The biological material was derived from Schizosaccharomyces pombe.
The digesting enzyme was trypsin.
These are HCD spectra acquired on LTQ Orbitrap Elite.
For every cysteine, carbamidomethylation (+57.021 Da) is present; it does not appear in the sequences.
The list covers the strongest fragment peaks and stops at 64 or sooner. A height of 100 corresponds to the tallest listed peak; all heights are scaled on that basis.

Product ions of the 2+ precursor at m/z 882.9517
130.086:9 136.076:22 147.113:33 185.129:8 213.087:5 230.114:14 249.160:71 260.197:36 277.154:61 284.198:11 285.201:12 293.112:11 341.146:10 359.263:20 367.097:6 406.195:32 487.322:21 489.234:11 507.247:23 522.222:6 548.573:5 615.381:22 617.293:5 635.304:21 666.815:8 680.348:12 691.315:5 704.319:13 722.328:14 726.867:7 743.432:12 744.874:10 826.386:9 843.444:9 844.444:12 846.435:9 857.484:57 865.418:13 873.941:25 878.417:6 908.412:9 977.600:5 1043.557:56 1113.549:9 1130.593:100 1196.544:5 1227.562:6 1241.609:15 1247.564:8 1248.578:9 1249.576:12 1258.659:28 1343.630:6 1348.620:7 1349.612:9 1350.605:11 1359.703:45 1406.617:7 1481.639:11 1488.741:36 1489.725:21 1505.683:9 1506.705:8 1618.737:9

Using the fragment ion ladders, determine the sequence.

The 2+ precursor at m/z 882.9517 corresponds to a neutral mass of 1763.889 Da.

With water plus a proton (19.018) as the starting point, the y ladder from the C-terminus reads:
y1 147.113: +128.095 = K
y2 260.197: +113.084 = L/I
y3 359.263: +99.066 = V
y4 487.322: +128.059 = Q
y5 615.381: +128.059 = Q
y6 743.432: +128.051 = Q
y7 857.484: +114.052 = N
y8 1043.557: +186.073 = W
y9 1130.593: +87.036 = S
y10 1258.659: +128.066 = Q
y11 1359.703: +101.044 = T
y12 1488.741: +129.038 = E
What is left from the last y ion to MH+: 276.16 = possibly L/I + Y

b ions, from the N-terminus, starting at a proton (1.007):
b2 277.154: +276.147 = possibly L/I + Y
b3 406.195: +129.041 = E
b4 507.247: +101.052 = T
b5 635.304: +128.057 = Q
b6 722.328: +87.024 = S
b7 908.412: +186.084 = W
b? 1406.617: +498.205 = an unresolved gap
b? 1505.683: +99.066 = V
Taking water and the last b ion from MH+ leaves 241.20 = an unresolved gap

Putting the steps together: [276.147 Da]ETQSWNQQQVLK. This is not a full sequence. Leu and Ile weigh the same, so both are written L.

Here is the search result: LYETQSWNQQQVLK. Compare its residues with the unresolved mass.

LY weighs 276.147, for the gap of 276.147.
Whole peptide: calculated 1763.884 Da, measured 1763.889.

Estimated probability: 0.99
Explained peaks: 130.086 [y1-NH3], 136.076 [imm. Y], 147.113 [y1], 230.114 [internal TQ], 249.160 [a2], 260.197 [y2], 277.154 [b2], 293.112 [internal YE], 359.263 [y3], 406.195 [b3], 487.322 [y4], 489.234 [b4-H2O], 507.247 [b4], 522.222 [internal YETQ], 615.381 [y5], 617.293 [b5-H2O], 635.304 [b5], 680.348 [y11++], 704.319 [b6-H2O], 722.328 [b6], 743.432 [y6], 744.874 [y12++], 857.484 [y7], 873.941 [precursor-H2O++], 908.412 [b7], 1043.557 [y8], 1130.593 [y9], 1241.609 [y10-NH3], 1258.659 [y10], 1359.703 [y11], 1406.617 [b11], 1488.741 [y12], 1505.683 [b12]